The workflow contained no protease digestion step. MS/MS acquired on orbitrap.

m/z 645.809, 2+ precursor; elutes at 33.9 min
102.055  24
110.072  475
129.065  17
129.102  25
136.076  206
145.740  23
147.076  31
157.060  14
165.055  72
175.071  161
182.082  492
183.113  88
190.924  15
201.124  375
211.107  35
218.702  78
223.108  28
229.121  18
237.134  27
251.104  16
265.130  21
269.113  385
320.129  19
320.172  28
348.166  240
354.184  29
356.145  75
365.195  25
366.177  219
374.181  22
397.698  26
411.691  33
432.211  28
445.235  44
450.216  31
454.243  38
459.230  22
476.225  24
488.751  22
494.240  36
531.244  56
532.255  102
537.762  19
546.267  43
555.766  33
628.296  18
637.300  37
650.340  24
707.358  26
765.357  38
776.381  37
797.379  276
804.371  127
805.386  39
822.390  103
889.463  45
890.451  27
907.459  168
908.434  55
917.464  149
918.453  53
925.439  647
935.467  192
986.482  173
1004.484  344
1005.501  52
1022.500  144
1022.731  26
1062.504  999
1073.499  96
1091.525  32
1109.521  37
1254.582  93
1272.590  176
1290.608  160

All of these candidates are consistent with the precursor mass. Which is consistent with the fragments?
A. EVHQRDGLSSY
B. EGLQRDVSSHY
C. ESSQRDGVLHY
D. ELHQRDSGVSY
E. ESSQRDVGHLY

A

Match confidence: 0.99
Fragment annotation: 182.082 [y1], 269.113 [y2], 356.145 [y3], 797.379 [y7], 925.439 [y8], 1062.504 [y9], 229.121 [b2], 366.177 [b3], 494.240 [b4], 650.340 [b5], 765.357 [b6], 822.390 [b7], 411.691 [b7++], 935.467 [b8], 1022.500 [b9], 1109.521 [b10], 251.104 [y2-H2O], 211.107 [b2-H2O], 348.166 [b3-H2O], 476.225 [b4-H2O], 374.181 [b6-H2O++], 804.371 [b7-H2O], 917.464 [b8-H2O], 918.453 [b8-NH3], 459.230 [b8-H2O++], 1004.484 [b9-H2O], 1091.525 [b10-H2O], 546.267 [b10-H2O++], 102.055 [a1], 201.124 [a2], 637.300 [prec-NH3++], 1290.608 [prec], 147.076 [int SS-CO], 157.060 [int SS-H2O], 175.071 [int SS], 237.134 [int VH], 365.195 [int VHQ], 110.072 [imm H], 136.076 [imm Y]